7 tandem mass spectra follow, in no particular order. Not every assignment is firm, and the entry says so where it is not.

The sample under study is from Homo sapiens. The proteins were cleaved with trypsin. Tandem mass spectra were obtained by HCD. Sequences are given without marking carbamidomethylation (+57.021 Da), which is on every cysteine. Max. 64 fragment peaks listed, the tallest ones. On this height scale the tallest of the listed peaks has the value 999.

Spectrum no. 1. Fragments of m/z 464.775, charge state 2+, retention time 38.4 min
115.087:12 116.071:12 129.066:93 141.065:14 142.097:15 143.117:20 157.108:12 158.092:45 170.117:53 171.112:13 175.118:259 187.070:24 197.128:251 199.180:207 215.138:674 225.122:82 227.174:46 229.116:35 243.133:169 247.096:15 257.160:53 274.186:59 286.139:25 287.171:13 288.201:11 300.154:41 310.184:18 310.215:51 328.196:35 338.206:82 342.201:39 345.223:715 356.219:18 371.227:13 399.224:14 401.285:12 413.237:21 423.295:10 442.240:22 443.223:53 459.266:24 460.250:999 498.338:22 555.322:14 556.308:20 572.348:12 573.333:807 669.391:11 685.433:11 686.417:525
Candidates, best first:
1. EIIIN[+0.9840]AVR, very strong, 99%
Elemental formula: C41H73N11O13
Peak labels: 143.117 AV-CO internal, 157.108 y1-H2O, 158.092 y1-NH3, 171.112 AV internal, 175.118 y1, 187.070 N[+0.9840]A internal, 199.180 II-CO internal, 215.138 a2, 225.122 b2-H2O, 227.174 II internal, 229.116 IN[+0.9840] internal, 243.133 b2, 257.160 y2-NH3, 274.186 y2, 286.139 N[+0.9840]AV internal, 287.171 y5(2+), 300.154 IN[+0.9840]A internal, 328.196 y3-NH3, 338.206 b3-H2O, 342.201 IIN[+0.9840] internal, 345.223 y3, 356.219 b3, 399.224 IN[+0.9840]AV internal, 413.237 IIN[+0.9840]A internal, 442.240 y4-H2O, 443.223 y4-NH3, 460.250 y4, 556.308 y5-NH3, 573.333 y5, 669.391 y6-NH3, 686.417 y6

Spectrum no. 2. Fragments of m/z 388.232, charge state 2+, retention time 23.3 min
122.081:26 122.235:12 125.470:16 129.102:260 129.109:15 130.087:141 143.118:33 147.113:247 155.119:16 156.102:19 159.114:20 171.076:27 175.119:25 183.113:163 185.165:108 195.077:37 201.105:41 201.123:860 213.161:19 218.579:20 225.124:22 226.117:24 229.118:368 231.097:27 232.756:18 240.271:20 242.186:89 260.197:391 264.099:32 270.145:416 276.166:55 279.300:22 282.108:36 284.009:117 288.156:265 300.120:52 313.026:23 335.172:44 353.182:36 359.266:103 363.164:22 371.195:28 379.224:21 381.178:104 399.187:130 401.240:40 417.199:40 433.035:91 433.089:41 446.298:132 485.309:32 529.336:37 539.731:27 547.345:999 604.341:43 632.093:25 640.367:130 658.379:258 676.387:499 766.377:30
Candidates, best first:
1. VETSVIK, very strong, 99%
Elemental formula: C34H62N8O12
Peak labels: 129.102 y1-H2O, 130.087 y1-NH3, 147.113 y1, 185.165 VI-CO internal, 201.123 a2, 213.161 VI internal, 229.118 b2, 231.097 ET internal, 242.186 y2-H2O, 260.197 y2, 270.145 TSV-H2O internal, 288.156 TSV internal, 359.266 y3, 379.224 parent-H2O(2+), 399.187 b4-H2O, 401.240 TSVI internal, 417.199 b4, 446.298 y4, 529.336 y5-H2O, 547.345 y5, 658.379 y6-H2O, 676.387 y6

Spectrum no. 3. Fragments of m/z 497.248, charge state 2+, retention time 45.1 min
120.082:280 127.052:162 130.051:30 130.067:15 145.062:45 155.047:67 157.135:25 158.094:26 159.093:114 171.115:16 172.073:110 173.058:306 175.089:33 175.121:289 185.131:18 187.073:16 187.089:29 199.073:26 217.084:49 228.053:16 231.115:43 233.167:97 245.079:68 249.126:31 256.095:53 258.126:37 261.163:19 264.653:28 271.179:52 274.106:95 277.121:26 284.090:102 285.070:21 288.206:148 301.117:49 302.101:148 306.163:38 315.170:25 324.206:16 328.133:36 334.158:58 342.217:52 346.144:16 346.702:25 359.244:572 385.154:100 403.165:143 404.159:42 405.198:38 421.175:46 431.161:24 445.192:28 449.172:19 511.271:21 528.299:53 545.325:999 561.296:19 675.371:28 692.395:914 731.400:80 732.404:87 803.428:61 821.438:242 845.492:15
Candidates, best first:
1. GN[+0.9840]EFWAIR, very strong, 99%
Elemental formula: C46H64N12O13
Peak labels: 120.082 immonium F, 145.062 a2, 155.047 b2-H2O, 157.135 AI-CO internal, 158.094 y1-NH3, 159.093 immonium W, 173.058 b2, 175.121 y1, 185.131 AI internal, 217.084 N[+0.9840]E-CO internal, 245.079 N[+0.9840]E internal, 249.126 EF-CO internal, 258.126 WA internal, 264.653 y4-NH3(2+), 271.179 y2-NH3, 274.106 a3, 277.121 EF internal, 284.090 b3-H2O, 288.206 y2, 302.101 b3, 306.163 FW-CO internal, 334.158 FW internal, 342.217 y3-NH3, 346.702 y5(2+), 359.244 y3, 405.198 FWA internal, 421.175 a4, 431.161 b4-H2O, 449.172 b4, 528.299 y4-NH3, 545.325 y4, 675.371 y5-NH3, 692.395 y5, 803.428 y6-H2O, 821.438 y6

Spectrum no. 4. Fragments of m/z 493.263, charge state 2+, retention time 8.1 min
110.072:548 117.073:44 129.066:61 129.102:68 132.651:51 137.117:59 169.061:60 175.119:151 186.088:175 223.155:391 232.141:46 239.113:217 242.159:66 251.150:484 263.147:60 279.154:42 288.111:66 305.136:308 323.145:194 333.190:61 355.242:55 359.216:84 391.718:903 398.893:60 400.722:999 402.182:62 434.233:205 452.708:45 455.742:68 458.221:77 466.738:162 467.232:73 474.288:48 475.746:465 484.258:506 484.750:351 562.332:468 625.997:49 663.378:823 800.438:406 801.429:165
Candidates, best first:
1. GQHTKTTGR, very strong, 99%
Elemental formula: C39H68N16O14
Peak labels: 110.072 immonium H, 169.061 b2-NH3, 175.119 y1, 186.088 b2, 232.141 y2, 239.113 HT internal, 305.136 b3-H2O, 323.145 b3, 333.190 y3, 391.718 y7-H2O(2+), 400.722 y7(2+), 434.233 y4, 455.742 y8-H2O(2+), 484.258 parent-H2O(2+), 484.750 parent-NH3(2+), 562.332 y5, 663.378 y6, 800.438 y7

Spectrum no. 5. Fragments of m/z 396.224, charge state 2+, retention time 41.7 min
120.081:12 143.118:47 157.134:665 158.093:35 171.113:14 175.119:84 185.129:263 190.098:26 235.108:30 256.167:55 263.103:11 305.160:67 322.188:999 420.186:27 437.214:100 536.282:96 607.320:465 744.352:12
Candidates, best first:
1. ALAVDFR, very strong, 99%
Elemental formula: C36H58N10O10
Peak labels: 120.081 immonium F, 143.118 AV-CO internal, 157.134 a2, 158.093 y1-NH3, 171.113 AV internal, 175.119 y1, 185.129 b2, 235.108 DF-CO internal, 256.167 b3, 263.103 DF internal, 305.160 y2-NH3, 322.188 y2, 420.186 y3-NH3, 437.214 y3, 536.282 y4, 607.320 y5

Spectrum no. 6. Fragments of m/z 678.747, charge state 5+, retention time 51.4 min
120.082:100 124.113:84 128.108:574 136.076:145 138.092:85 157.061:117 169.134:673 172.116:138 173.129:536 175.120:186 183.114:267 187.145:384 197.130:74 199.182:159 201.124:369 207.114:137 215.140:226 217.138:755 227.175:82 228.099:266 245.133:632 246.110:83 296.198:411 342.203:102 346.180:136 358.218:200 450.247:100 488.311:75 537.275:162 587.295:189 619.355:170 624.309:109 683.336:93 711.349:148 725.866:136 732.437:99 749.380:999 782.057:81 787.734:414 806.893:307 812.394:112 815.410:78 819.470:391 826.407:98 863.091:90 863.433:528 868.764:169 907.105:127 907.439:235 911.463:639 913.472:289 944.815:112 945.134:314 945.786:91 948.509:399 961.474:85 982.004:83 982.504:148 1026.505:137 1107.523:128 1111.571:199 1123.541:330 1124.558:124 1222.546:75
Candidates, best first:
1. VTLMLLDQNN[+0.9840]REHVIDAFRPDVTSSSFQR, very weak, 35%
2. VTLMLLDQN[+0.9840]NREHVIDAFRPDVTSSSFQR, very weak, 35%
3. VTLMLLDQ[+0.9840]NNREHVIDAFRPDVTSSSFQR, very weak, 20%
Localization is not certain.
Peak labels for the leading candidate: 120.082 immonium F, 173.129 a2, 175.120 y1, 183.114 b2-H2O, 201.124 b2, 296.198 b3-H2O, 342.203 LLD internal, 346.180 TLM internal, 358.218 LML internal, 450.247 y3, 537.275 y4, 624.309 y5, 711.349 y6, 749.380 y13(2+), 806.893 y14(2+), 812.394 y7, 863.433 y15(2+), 868.764 y22(3+), 907.105 y23(3+), 907.439 y23(3+) isotope, 911.463 y8, 982.504 b17(2+), 1123.541 y10

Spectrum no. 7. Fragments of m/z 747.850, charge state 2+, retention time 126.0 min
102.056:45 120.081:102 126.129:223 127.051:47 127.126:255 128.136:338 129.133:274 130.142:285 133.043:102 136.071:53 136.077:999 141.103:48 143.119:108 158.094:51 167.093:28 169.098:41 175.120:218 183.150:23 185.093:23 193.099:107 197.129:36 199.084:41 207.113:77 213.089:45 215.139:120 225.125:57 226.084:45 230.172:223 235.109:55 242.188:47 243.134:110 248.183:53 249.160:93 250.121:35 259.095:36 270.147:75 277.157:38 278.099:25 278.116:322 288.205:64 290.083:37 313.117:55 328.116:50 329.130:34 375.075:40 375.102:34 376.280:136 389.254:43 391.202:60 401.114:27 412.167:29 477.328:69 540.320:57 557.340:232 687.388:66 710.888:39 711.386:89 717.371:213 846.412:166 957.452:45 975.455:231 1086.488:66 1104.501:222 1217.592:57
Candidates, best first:
1. [+43.0058]-AYLEEECPATLR, very strong, 99%
Elemental formula: C63H99N17O23S
Peak labels: 102.056 immonium E, 133.043 immonium C(cam), 136.077 immonium Y, 141.103 PA-CO internal, 158.094 y1-NH3, 169.098 PA internal, 175.120 y1, 197.129 TL-H2O internal, 215.139 TL internal, 225.125 LE-H2O internal, 243.134 LE internal, 249.160 YL-CO internal, 250.121 a2, 259.095 EE internal, 270.147 PAT internal, 277.157 YL internal, 278.116 b2, 288.205 y2, 290.083 EC internal, 329.130 CPA internal, 389.254 y3, 391.202 b3, 540.320 y5-NH3, 557.340 y5, 717.371 y6, 846.412 y7, 957.452 y8-H2O, 975.455 y8, 1086.488 y9-H2O, 1104.501 y9, 1217.592 y10